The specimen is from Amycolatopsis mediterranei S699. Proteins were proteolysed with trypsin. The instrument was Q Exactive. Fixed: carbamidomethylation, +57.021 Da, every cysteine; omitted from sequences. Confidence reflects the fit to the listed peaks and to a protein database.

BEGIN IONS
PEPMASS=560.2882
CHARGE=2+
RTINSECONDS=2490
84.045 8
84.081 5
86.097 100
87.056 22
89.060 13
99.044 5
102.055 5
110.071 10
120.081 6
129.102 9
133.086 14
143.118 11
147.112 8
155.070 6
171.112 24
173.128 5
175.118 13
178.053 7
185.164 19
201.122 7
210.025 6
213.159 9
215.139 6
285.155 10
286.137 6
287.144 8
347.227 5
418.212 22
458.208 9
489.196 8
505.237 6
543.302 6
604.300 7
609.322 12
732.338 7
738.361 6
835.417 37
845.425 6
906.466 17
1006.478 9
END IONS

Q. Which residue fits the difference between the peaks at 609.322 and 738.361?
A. It works out to 129.039, which fits glutamate (E) (residue mass 129.043).

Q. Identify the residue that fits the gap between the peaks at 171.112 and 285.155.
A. The distance between the peaks is 114.043, which fits the residue mass of asparagine (N), 114.043.

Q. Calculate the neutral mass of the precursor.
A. Neutral mass = 2 × (m/z − 1.00728) = 1118.562 Da.

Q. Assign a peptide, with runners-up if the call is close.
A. LGNPEFDVTK
Confidence: high, 99%
Lower-ranked matches: none found

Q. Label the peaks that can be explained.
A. y1 (147.112) | y3 (347.227) | y5 (609.322) | y6 (738.361) | y7 (835.417) | y7²⁺ (418.212) | y9 (1006.478) | b2 (171.112) | b3 (285.155) | y1-H2O (129.102) | a2 (143.118) | VT-CO internal (173.128) | VT internal (201.122) | PEFD internal (489.196) | imm E-H2O (84.045) | imm K-NH3 (84.081) | imm L/I (86.097) | imm N (87.056) | imm E (102.055) | imm F (120.081)

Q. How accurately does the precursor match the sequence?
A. Theoretical m/z 560.2877; mass error +0.9 ppm.

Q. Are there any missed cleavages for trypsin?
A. No missed sites.